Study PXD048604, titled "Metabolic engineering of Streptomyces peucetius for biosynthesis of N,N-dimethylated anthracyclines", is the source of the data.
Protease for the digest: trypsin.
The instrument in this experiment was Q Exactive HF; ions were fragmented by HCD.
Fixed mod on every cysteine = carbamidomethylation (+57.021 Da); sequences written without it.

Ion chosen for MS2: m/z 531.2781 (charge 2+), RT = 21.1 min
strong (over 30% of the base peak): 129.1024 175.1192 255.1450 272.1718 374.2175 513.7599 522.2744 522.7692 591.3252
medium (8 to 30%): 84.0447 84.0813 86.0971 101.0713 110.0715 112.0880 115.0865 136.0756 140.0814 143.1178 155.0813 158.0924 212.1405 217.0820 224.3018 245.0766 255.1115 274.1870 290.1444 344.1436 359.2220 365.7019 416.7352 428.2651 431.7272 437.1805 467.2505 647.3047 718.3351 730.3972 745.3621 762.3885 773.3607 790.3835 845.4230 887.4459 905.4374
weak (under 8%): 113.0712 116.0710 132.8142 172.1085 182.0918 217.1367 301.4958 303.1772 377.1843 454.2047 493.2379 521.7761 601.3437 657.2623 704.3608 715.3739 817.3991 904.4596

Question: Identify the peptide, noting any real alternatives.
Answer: QADRYGVPR - confident

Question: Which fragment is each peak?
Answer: y(1) = 175.1192, y(2) = 272.1718, y(4) = 428.2651, y(5) = 591.3252, y(6)++ = 374.2175, y(7)++ = 431.7272, y(8)++ = 467.2505, b(7) = 790.3835, b(8) = 887.4459, y(1)-NH3 = 158.0924, y(2)-NH3 = 255.1450, y(6)-NH3 = 730.3972, y(6)-NH3++ = 365.7019, y(7)-NH3 = 845.4230, b(2)-H2O = 182.0918, b(4)-NH3 = 454.2047, b(7)-NH3 = 773.3607, a(1) = 101.0713, a(2) = 172.1085, a(7) = 762.3885, precursor-H2O++ = 522.2744, precursor-NH3++ = 522.7692, imm Q-NH3 = 84.0447, imm R-NH3 = 112.0880, imm Y = 136.0756

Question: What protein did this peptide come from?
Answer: Elongation factor G (fusA, A0ABY6IAE1), residues 127 to 135.

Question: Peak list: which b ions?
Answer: b7 and b8.

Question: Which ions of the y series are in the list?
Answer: y1, y2, y4, y5, y6, y7 and y8.

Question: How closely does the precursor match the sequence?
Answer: From the calculated m/z, 531.2780, an error of +0.2 ppm follows.